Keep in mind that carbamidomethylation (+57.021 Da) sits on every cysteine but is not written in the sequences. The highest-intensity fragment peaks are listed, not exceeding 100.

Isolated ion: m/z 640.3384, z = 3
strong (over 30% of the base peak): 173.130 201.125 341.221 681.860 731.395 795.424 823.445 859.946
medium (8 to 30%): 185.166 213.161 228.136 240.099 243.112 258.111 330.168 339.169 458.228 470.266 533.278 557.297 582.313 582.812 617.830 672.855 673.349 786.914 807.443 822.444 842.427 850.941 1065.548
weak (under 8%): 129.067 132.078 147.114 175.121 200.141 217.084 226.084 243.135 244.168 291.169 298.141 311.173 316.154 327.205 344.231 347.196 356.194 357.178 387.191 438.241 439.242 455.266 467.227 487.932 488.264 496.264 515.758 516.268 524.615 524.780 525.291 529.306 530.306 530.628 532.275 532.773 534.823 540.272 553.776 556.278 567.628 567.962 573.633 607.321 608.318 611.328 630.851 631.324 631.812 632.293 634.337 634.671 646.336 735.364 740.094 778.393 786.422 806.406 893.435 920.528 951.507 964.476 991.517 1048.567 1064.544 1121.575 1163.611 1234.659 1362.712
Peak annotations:
- y1, 147.114
- a2, 173.130
- int. QV-CO, 200.141
- b2, 201.125
- int. QV, 228.136
- int. EQ-H2O, 240.099
- int. LE, 243.135
- y2, 244.168
- int. EQ, 258.111
- b3, 330.168
- int. EQV-H2O, 339.169
- y3, 341.221
- int. QVQ, 356.194
- int. EQV, 357.178
- b4, 458.228
- int. SLHE, 467.227
- y4, 470.266
- a5, 529.306
- b5-NH3, 540.272
- b5, 557.297
- y15^3, 573.633
- y10^2, 582.313
- y10^2 13C, 582.812
- y5, 607.321
- y16^3, 611.328
- y11^2, 617.830
- precursor-H2O^3, 634.337
- precursor-H2O^3 13C, 634.671
- y12-H2O^2, 672.855
- y12-NH3^2, 673.349
- y12^2, 681.860
- y13^2, 731.395
- y14-H2O^2, 786.422
- y14-NH3^2, 786.914
- y14^2, 795.424
- y7, 807.443
- y15-H2O^2, 850.941
- y15^2, 859.946
- y8, 920.528
- y10, 1163.611
- y11, 1234.659
- y12, 1362.712
Rank 1: SLEQVQADQISLHEPPK
Estimated probability: 0.99
Monoisotopic mass: 1917.9796 Da
Precursor mass error: +7.2 ppm
Source protein: Kelch-like protein 22 (KLHL22, Q53GT1)
Residues: 223-239
Species: Homo sapiens
Order taken from the database: D8-Q9, S11-L12
Looks chimeric with: DTVASALM[+15.9949]YHR, charge 2, m/z 640.31; its peaks: y1 175.121, b2 217.084, b3 316.154, b4 387.191, y5 735.364, y6 806.406, y7 893.435, y8 964.476

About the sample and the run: The sample was prepared from Homo sapiens. For these spectra the fragmentation method was HCD.